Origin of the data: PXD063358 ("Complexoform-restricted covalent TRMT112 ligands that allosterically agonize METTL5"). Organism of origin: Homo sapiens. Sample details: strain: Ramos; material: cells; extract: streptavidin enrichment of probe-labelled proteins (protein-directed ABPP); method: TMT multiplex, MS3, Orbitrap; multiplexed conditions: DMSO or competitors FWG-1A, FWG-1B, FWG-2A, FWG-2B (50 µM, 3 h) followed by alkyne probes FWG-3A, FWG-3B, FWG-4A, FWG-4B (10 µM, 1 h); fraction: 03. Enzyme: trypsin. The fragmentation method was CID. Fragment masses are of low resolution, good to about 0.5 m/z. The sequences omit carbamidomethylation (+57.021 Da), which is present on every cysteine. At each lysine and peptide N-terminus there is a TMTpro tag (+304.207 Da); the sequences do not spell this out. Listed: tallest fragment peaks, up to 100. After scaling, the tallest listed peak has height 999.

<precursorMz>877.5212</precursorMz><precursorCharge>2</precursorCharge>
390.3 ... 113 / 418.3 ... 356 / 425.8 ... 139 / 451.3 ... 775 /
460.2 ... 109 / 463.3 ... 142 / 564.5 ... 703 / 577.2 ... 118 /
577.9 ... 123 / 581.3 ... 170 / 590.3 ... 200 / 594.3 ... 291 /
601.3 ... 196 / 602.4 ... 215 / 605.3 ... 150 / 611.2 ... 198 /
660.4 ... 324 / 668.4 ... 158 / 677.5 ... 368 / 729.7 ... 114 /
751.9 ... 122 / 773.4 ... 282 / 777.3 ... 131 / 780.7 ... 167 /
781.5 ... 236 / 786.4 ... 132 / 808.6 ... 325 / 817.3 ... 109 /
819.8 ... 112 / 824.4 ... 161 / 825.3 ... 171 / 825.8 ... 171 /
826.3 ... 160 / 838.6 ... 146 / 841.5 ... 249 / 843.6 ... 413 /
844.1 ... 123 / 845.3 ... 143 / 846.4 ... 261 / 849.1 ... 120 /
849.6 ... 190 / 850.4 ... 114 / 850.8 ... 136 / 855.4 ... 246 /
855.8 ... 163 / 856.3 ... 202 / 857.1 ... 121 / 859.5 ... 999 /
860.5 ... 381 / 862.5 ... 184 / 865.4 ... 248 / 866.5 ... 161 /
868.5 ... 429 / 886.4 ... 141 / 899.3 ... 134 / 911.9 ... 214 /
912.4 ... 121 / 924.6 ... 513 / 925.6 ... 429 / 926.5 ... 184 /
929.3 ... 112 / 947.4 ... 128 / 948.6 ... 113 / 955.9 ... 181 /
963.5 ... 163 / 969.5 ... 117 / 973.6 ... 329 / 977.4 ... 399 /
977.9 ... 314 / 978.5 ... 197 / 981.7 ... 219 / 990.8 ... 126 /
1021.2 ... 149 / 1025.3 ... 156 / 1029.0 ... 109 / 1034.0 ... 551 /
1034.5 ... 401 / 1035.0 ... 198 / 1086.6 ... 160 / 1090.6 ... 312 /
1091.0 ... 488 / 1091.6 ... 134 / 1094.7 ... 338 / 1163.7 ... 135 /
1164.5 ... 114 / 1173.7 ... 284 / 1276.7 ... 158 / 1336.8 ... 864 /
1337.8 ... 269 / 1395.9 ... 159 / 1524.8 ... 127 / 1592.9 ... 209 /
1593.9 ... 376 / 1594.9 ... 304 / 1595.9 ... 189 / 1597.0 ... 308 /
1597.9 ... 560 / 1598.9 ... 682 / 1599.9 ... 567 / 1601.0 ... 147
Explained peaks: {"460.2": "y4", "660.4": "y6", "773.4": "y7", "973.6": "y9", "1086.6": "y10", "1173.7": "y11", "1336.8": "y12", "418.3": "b1", "581.3": "b2", "668.4": "b3", "781.5": "b4", "981.7": "b6", "1094.7": "b7", "1395.9": "b10", "963.5": "b6-H2O", "1163.7": "b8-H2O", "1276.7": "b9-H2O", "390.3": "a1", "1164.5": "b8-H2O isotope", "1337.8": "y12 isotope"}
Candidate peptides:
  LYSLSLLSLTPSR | confident
Elemental formula: C74[13C]7H137N17[15N]2O23
Theoretical neutral mass: 1753.0310 Da
Share of listed intensity explained: 20%
Protein match: Protein KHNYN (KHNYN, O15037)
Organism: Homo sapiens
Measured neutral mass: 1753.028 Da